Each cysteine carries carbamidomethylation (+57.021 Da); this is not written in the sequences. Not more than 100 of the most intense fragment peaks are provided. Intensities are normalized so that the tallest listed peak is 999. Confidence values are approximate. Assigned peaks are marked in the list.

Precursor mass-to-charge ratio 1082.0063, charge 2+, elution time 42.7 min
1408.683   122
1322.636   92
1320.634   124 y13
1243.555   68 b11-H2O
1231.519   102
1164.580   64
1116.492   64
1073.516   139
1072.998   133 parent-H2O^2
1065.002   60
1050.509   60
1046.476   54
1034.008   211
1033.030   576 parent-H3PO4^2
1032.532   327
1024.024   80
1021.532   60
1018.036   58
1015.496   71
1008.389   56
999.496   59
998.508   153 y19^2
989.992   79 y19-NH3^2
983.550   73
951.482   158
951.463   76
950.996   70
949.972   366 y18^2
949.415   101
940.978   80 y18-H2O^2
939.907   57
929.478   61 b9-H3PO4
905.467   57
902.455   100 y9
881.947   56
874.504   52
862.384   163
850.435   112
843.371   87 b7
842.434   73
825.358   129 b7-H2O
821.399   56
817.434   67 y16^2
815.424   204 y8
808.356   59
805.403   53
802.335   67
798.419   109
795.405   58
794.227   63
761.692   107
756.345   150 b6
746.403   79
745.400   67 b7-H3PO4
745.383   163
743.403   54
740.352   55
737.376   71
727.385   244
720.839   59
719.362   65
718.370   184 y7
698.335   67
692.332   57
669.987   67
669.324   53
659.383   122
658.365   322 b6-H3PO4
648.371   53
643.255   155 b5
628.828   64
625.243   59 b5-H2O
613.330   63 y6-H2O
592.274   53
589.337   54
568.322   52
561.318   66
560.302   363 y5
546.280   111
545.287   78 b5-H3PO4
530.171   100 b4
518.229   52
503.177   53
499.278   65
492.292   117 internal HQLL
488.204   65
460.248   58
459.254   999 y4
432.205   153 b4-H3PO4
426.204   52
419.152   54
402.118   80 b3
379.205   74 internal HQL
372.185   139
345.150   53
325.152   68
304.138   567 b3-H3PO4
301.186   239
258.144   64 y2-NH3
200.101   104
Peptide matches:
  S[+79.9663]PHQLLSPSSFSPSATPSQK: almost certain, 99%
Modifications: phosphorylation on S1 | Formula: C91H144N25O34P | Intensity explained: 50% | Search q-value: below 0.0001 | From protein: DNA polymerase alpha subunit B (POLA2, Q14181) | Position in protein: 141-160 | Measured neutral mass: 2161.998 Da | Order not fixed by the main ion series: P8-F11, S14-A15, P17-K20

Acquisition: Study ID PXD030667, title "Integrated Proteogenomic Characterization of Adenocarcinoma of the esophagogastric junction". This one is from Homo sapiens. Enzyme used for proteolysis: trypsin. These spectra were measured on autoflex.